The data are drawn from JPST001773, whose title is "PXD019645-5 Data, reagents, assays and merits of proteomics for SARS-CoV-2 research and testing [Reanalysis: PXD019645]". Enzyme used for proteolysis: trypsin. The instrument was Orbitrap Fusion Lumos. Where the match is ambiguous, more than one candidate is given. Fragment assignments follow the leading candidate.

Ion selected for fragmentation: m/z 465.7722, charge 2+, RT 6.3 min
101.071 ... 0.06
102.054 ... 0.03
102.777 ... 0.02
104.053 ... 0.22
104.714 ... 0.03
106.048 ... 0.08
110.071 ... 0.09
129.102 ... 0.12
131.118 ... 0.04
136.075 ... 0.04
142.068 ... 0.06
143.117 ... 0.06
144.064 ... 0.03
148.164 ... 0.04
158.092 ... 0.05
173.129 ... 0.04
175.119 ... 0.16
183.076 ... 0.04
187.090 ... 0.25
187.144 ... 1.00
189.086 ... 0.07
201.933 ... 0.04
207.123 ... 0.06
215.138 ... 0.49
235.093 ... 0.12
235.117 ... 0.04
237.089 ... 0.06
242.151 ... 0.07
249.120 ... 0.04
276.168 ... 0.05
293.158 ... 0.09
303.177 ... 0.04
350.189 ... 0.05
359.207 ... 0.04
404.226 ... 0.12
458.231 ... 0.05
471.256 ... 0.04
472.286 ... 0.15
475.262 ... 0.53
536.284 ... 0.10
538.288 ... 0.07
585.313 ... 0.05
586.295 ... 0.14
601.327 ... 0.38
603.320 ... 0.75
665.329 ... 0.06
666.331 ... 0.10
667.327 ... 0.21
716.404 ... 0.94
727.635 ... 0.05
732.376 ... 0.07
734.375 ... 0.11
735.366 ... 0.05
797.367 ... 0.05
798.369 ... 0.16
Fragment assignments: 187.144 -> a(2), 716.404 -> y(7), 603.320 -> y(6), 475.262 -> y(5), 215.138 -> b(2), 175.119 -> y(1), 586.295 -> y(6)-NH3, 404.226 -> y(4), 293.158 -> y(6)-H2O(2+), 242.151 -> internal-LQ, 101.071 -> Imm-Q, 158.092 -> y(1)-NH3, 585.313 -> y(6)-H2O, 350.189 -> y(7)-NH3(2+), 458.231 -> y(5)-NH3, 303.177 -> y(3)
Call: TLLQATGAR [0.99]
PTMs: none
Molecular formula: C39H71N13O13
Bond coverage: 6 of 8
Observed mass: 929.530 Da